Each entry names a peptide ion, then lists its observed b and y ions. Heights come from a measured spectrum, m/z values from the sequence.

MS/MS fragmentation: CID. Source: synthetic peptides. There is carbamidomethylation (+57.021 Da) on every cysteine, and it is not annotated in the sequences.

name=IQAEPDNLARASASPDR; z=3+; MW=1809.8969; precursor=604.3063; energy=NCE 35
m/z	I(rel)	annotation
175.12	1	y1
194.10	1	y3++
242.15	9	b2
273.14	1	y5++
290.15	1	y2
313.19	3	b3
316.65	1	y6++
387.20	1	y3
430.22	1	y8++
442.23	5	b4
465.74	1	y9++
474.23	1	y4
522.28	1	y10++
539.28	1	b5
545.27	1	y5
554.79	1	b10++
579.30	2	y11++
632.30	1	y6
633.83	1	b12++
636.82	1	y12++
654.31	1	b6
669.34	1	b13++
685.34	19	y13++
703.34	1	y7
749.87	11	y14++
761.39	1	b15++
768.35	1	b7
785.38	100	y15++
818.90	1	b16++
849.41	2	y16++
859.44	1	y8
881.44	1	b8
930.48	1	y9
952.47	1	b9
1337.68	1	b13
END

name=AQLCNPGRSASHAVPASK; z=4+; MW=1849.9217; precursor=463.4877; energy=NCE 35
m/z	I(rel)	annotation
147.11	1	y1
200.10	38	b2
234.14	1	y2
237.14	1	y7+++
251.16	1	y5++
305.18	1	y3
313.19	9	b3
318.84	1	y10+++
355.20	2	y7++
370.87	1	y11+++
389.88	1	y12+++
398.72	1	y8++
402.23	7	y4
422.23	9	y13+++
427.20	5	b12+++
434.24	1	y9++
449.22	1	b8++
450.88	5	b13+++
473.22	1	b4
477.75	1	y10++
483.91	4	b14+++
492.74	1	b9++
501.30	4	y5
513.59	100	y15+++
516.26	1	b15+++
528.26	1	b10++
539.94	1	b16+++
551.28	3	y16+++
555.80	1	y11++
568.95	1	b17+++
571.77	1	b11++
572.34	5	y6
584.32	1	y12++
587.26	1	b5
593.97	7	y17+++
632.84	5	y13++
640.30	1	b12++
675.82	1	b13++
684.31	1	b6
689.86	7	y14++
709.40	1	y7
725.35	2	b14++
741.33	1	b7
769.88	1	y15++
773.88	1	b15++
796.43	1	y8
809.40	1	b16++
826.42	1	y16++
867.47	1	y9
1055.51	1	b10
1142.54	1	b11
END

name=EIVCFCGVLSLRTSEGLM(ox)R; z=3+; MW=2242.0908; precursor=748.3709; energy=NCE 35
m/z	I(rel)	annotation
243.13	5	b2
311.15	1	y5++
322.15	1	y2
342.20	4	b3
405.19	1	y7++
435.24	2	y3
483.25	6	y8++
492.26	3	y4
502.23	3	b4
583.30	39	y10++
621.30	5	y5
639.85	23	y11++
649.30	7	b5
689.38	4	y12++
708.33	5	y6
717.87	28	b12++
717.89	28	y13++
768.39	3	b13++
797.91	67	y14++
809.33	5	b6
809.38	5	y7
866.35	3	b7
871.44	100	y15++
876.43	5	b15++
961.48	3	b17++
965.42	4	b8
965.48	4	y8
1057.53	2	y18++
1078.51	3	b9
1078.57	3	y9
1165.54	1	b10
1165.60	1	y10
1278.62	1	b11
1278.68	1	y11
1434.72	1	b12
1434.77	1	y13
1594.80	1	y14
END

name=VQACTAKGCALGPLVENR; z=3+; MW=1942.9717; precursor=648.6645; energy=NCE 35
m/z	I(rel)	annotation
228.13	6	b2
259.14	1	y4++
289.16	3	y2
299.17	3	b3
364.21	12	y6++
380.19	1	b7++
392.72	9	y7++
408.71	1	b8++
418.20	7	y3
449.26	4	y8++
459.20	2	b4
484.78	2	y9++
488.72	1	b9++
517.27	11	y4
524.24	4	b10++
560.25	2	b5
580.78	14	b11++
593.31	2	y11++
609.29	17	b12++
630.36	8	y5
631.29	12	b6
657.35	2	y12++
657.82	2	b13++
692.87	4	y13++
714.36	5	b14++
727.41	29	y6
743.40	7	y14++
759.38	2	b7
763.89	5	b15++
784.43	33	y7
816.40	1	b8
823.41	19	y15++
828.42	3	b16++
858.93	100	y16++
885.44	2	b17++
897.52	5	y8
922.96	2	y17++
968.55	2	y9
976.43	1	b9
1047.47	4	b10
1128.58	1	y10
1160.56	4	b11
1185.60	1	y11
1217.58	6	b12
1427.71	1	b14
1485.78	1	y14
END

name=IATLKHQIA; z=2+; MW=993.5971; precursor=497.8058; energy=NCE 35
m/z	I(rel)	annotation
185.13	8	b2
203.14	5	y2
286.18	5	b3
298.68	1	y5++
331.20	2	y3
332.71	1	b6++
355.22	1	y6++
396.74	32	b7++
399.26	2	b4
405.75	42	y7++
441.26	17	y8++
453.28	100	b8++
468.26	7	y4
527.36	1	b5
596.35	8	y5
664.41	2	b6
709.44	7	y6
792.47	14	b7
810.48	16	y7
881.52	2	y8
905.56	1	b8
END